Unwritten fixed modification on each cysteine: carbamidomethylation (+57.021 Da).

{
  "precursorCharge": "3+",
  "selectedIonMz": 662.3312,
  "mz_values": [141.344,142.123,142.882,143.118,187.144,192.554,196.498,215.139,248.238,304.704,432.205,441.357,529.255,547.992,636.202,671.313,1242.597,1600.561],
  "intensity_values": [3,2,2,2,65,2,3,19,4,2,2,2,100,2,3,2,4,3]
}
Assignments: 432.205 [y3 +PCR], 529.255 [y4 +P], 215.139 [b2 +TI], 187.144 [a2]
Top hit: TIEALGYHLITEDPPCR, probability 60%
Measured neutral mass: 1983.972 Da

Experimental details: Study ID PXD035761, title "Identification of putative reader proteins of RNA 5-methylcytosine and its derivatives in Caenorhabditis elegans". The sample comes from Caenorhabditis elegans. Recorded for this sample: material: whole worm lysate, RNA bait pulldown; time: gravid adult; medium: NGM plates with E. coli HB101. The proteins underwent trypsin digestion. Instrument used: Q Exactive. Note that fragments of known charge are reported as if singly charged.